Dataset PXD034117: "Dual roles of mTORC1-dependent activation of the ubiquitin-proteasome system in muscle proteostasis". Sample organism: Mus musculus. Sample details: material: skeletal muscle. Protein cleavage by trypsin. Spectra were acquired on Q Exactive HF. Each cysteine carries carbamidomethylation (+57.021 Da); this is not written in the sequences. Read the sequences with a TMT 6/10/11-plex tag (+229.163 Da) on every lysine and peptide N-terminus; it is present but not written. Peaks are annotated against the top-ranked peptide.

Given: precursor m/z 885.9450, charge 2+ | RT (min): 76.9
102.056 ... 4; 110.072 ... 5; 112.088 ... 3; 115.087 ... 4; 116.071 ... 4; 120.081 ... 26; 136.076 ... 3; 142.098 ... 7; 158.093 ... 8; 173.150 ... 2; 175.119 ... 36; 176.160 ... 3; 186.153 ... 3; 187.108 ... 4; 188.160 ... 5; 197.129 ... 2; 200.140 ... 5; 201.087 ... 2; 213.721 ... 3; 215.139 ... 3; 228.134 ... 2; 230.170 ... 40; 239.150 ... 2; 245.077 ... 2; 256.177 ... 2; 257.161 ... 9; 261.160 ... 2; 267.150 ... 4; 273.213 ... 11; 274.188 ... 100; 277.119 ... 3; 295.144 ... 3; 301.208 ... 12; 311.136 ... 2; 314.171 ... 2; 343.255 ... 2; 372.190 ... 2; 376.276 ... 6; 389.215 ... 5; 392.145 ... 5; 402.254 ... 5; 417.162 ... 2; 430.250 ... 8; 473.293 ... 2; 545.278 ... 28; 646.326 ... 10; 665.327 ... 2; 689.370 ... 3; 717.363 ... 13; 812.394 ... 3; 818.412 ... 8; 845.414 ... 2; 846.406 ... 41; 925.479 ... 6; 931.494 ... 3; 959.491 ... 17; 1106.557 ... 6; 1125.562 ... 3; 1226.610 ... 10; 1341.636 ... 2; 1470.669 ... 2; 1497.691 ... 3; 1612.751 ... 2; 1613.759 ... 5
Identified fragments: 274.188 (y2); 846.406 (b6); 230.170 (cleaved tag); 175.119 (y1); 545.278 (b3); 120.081 (imm(F)); 959.491 (b7); 717.363 (b5); 301.208 (b1); 273.213 (a1); 646.326 (b4); 1226.610 (y10); 257.161 (y2-NH3); 430.250 (b2); 158.093 (y1-NH3); 818.412 (a6); 1106.557 (b8); 925.479 (y7); 392.145 (internal-FED); 389.215 (y3); 402.254 (a2); 102.056 (imm(E)); 267.150 (internal-FF-CO); 112.088 (imm(R-NH3)); 689.370 (a5); 277.119 (internal-FE); 931.494 (a7); 295.144 (internal-FF); 1125.562 (y9); 1497.691 (b11); 812.394 (y6); 372.190 (y3-NH3); 201.087 (internal-AE); 245.077 (internal-Q[Deamidated]D); 314.171 (internal-AEL); 256.177 (y2-H2O); 1341.636 (y11); 417.162 (internal-Q[Deamidated]DTA); 261.160 (internal-LF); 665.327 (y5); 1470.669 (y12)
Rank 1: AQ[Deamidated]DTAELFFEDVR [confident]
Modifications: deamidation on Q2 | Monoisotopic mass: 1769.8675 Da | Precursor error: +4.5 ppm | Explained intensity: 85% | Backbone bonds with an ion: 11 of 12 | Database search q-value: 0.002 | Neutral mass: 1769.875 Da